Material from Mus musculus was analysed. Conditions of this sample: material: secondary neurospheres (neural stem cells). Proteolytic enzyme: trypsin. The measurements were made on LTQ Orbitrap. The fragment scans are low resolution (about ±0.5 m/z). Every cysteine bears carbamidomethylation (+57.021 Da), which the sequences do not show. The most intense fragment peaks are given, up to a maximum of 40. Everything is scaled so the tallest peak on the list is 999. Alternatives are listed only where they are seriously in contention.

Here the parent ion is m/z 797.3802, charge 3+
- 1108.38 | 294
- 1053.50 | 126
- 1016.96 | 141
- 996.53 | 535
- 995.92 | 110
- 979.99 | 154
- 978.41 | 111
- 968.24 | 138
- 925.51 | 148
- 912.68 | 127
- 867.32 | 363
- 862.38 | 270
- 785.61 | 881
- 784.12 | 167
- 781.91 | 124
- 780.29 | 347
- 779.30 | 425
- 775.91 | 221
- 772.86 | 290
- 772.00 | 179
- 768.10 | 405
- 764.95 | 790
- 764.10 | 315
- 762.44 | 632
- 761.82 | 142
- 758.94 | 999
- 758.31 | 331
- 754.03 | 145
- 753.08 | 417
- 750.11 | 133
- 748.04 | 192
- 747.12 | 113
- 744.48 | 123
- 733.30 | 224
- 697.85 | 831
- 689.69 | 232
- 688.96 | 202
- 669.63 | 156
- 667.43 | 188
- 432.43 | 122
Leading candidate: VPEIEVTVEGPNNSS(ph)PQTSAVR
Conf.: 85%
Other contenders: none in contention
Mods: phosphorylation on S15 | Chemical formula: C97H161N28O40P | Mass error: +1.1 ppm | Share of listed intensity explained: 49% | Protein match: General transcription factor II-I (Gtf2i, Q9ESZ8) | Residues: 681-702 | Species: Mus musculus | Residues the ladder does not order: V1-V6, T7-V8, P11-N13, P16-T18, S19-R22
Peak annotations:
- 1108.38 | 294 (b21^2 or y10-18)
- 1053.50 | 126 (b10)
- 1016.96 | 141 (n/a)
- 996.53 | 535 (b9)
- 995.92 | 110 (n/a)
- 979.99 | 154 (b18^2)
- 978.41 | 111 (b9-18)
- 968.24 | 138 (n/a)
- 925.51 | 148 (y8)
- 912.68 | 127 (n/a)
- 867.32 | 363 (b8)
- 862.38 | 270 (y16^2)
- 785.61 | 881 (n/a)
- 784.12 | 167 (n/a)
- 781.91 | 124 (n/a)
- 780.29 | 347 (n/a)
- 779.30 | 425 (n/a)
- 775.91 | 221 (n/a)
- 772.86 | 290 (n/a)
- 772.00 | 179 (n/a)
- 768.10 | 405 (b15-98^2 or b7)
- 764.95 | 790 (prec-98^3)
- 764.10 | 315 (n/a)
- 762.44 | 632 (y14^2)
- 761.82 | 142 (n/a)
- 758.94 | 999 (n/a)
- 758.31 | 331 (y7)
- 754.03 | 145 (n/a)
- 753.08 | 417 (n/a)
- 750.11 | 133 (n/a)
- 748.04 | 192 (n/a)
- 747.12 | 113 (n/a)
- 744.48 | 123 (n/a)
- 733.30 | 224 (b14^2)
- 697.85 | 831 (y13^2)
- 689.69 | 232 (b13^2)
- 688.96 | 202 (n/a)
- 669.63 | 156 (y12^2)
- 667.43 | 188 (b6)
- 432.43 | 122 (n/a)